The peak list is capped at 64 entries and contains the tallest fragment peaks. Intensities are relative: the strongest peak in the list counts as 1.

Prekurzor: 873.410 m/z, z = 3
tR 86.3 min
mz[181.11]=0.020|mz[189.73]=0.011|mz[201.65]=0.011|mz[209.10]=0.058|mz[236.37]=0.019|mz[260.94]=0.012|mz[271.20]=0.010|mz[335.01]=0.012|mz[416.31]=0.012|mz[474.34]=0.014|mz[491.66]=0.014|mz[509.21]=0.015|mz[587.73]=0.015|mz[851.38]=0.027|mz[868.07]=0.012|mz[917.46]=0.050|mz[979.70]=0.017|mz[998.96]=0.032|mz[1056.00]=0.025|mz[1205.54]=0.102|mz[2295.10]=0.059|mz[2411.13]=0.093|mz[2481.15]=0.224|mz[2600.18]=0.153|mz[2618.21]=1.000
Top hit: HADNALTFGPRDGYADGWAQAGTAR
How sure: 90%
Elemental formula: C113H164N36O37; Share of listed intensity explained: 79%; Bonds covered: 6 of 24; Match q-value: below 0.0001; Residues the ladder does not order: N4-A5, T7-D16, G17-R25
Peak assignments: a2 at 181.11; b2 at 209.10; b5 at 509.21; b16++ at 851.38; y9 at 917.46; y19++ at 998.96; y23++ at 1205.54; y22 at 2295.10; y24 at 2481.15; precursor at 2618.21

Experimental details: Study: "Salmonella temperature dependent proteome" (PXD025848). Sample: Salmonella enterica subsp. enterica serovar Typhimurium str. 14028S. The study examines how Salmonella Typhimurium adapts its proteome to growth outside the host, combining nutrient-rich (LB) or minimal (PCN) medium with growth temperatures from 8 °C to 37 °C. Whole-cell lysates of wild-type cultures at late-log phase were analysed by label-free quantification, with three biological replicates per condition. Each lower temperature was compared with 37 °C in the same medium. Late-log cells lysed in 9.3 M urea; DTT reduction, iodoacetamide alkylation, LysC/trypsin digestion; nano-LC on PepMap C18 (50 cm, 180 min gradient) with Q Exactive Plus, data-dependent MS/MS, label-free quantification. Conditions of this sample: strain: 14028s (NCTC 12023); genotype: wild type; material: whole cell lysate; treatment: growth temperature 20 °C; medium: LB medium. Protease: trypsin.